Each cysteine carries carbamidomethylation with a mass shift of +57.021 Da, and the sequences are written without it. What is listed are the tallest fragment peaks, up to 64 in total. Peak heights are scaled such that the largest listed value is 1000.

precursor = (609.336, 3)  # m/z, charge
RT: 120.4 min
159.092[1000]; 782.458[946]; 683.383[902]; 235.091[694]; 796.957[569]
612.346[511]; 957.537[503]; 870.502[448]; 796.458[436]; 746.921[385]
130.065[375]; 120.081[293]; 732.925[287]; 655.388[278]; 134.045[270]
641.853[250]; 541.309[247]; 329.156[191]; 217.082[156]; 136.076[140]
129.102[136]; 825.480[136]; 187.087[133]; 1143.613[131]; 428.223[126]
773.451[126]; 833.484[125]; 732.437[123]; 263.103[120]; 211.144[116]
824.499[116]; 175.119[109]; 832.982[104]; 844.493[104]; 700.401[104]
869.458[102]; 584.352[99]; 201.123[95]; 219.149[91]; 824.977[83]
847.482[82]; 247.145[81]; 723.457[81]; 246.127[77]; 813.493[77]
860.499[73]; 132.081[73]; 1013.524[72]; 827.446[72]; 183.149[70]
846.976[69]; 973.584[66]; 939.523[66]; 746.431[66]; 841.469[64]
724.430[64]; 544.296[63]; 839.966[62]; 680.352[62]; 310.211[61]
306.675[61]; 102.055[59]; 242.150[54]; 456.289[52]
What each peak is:
y1	134.045
imm. W	159.092
PL-CO internal	183.149
VT internal	201.123
PL internal	211.144
y2-H2O	217.082
y2	235.091
b6 2+	306.675
PLV internal	310.211
b3	329.156
b4	428.223
b5	541.309
y5	544.296
a6	584.352
b6	612.346
b12 2+	641.853
a7	655.388
b7	683.383
y6	700.401
b14 2+	746.921
b15 2+	796.458
b15 2+ 13C	796.957
a8	841.469
b16 2+	846.976
b16 2+ 13C	847.482
b8	869.458
y8	870.502
y9-H2O	939.523
y9	957.537
b10	1013.524
y10	1143.613
Peptide call: RGDVLAAWSGIRPLVTD
Certainty: firm
Other contenders: none in contention
Modifications: none
Bonds covered: 13 of 16
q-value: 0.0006
Species: Mus musculus
Observed mass: 1824.986 Da
Cleavage: one end was not made by the enzyme

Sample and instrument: The sample is from Mus musculus. Sample conditions: genotype: wild type; material: skeletal muscle; extract: integral membrane fraction (carbonate-extracted); time: adult. Proteolytic enzyme: trypsin.